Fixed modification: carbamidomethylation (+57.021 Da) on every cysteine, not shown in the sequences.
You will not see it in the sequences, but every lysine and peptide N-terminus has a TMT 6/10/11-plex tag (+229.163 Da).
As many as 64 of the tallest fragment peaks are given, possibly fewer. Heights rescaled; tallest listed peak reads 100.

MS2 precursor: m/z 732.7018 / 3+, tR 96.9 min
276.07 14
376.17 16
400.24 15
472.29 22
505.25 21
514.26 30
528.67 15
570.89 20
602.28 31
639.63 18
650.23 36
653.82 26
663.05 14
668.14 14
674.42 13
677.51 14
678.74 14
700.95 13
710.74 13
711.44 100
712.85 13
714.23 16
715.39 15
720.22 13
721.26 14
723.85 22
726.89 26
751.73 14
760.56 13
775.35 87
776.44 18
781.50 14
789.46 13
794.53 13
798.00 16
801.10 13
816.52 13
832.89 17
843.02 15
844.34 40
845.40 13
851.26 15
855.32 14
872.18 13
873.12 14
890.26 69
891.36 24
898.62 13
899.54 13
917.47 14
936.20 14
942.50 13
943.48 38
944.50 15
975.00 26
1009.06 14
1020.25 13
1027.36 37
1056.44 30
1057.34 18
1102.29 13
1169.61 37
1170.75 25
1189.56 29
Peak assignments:
- y4, 400.24
- y9, 890.26
- y10, 1027.36
- y10^2, 514.26
- y15^2, 798.00
- b3, 602.28
- b5, 844.34
- b6, 943.48
- b7, 1056.44
- b8, 1169.61
- b9^2, 653.82
- b10^2, 711.44
- y11^2 or y16^3, 570.89
- y8 or b12^2, 775.35
- y16^2 or b13^2, 855.32
- parent-H2O^3, 726.89
- b5 13C, 845.40
- y9 13C, 891.36
- b6 13C, 944.50
- b7 13C, 1057.34
- b8 13C, 1170.75
Suggested sequence: EQDLEVILHN(+0.98)GACSPGAR
Conf.: fairly confident
Other contenders: -
Theoretical neutral mass: 2195.0844 Da | Explained intensity: 51% | Bonds covered: 8 of 17 | Source protein: von Willebrand factor (VWF, P04275) | Taxon: Homo sapiens

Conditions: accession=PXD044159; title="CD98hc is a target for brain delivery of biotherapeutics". The sample analysed here came from Homo sapiens. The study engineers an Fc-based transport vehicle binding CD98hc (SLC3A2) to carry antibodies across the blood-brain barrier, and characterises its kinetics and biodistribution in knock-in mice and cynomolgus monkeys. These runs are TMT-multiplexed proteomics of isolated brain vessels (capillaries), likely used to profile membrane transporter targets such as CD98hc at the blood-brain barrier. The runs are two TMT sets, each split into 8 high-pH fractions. The digesting enzyme was trypsin. Setup: Orbitrap Fusion, CID. The fragment scans are low resolution (about ±0.5 m/z).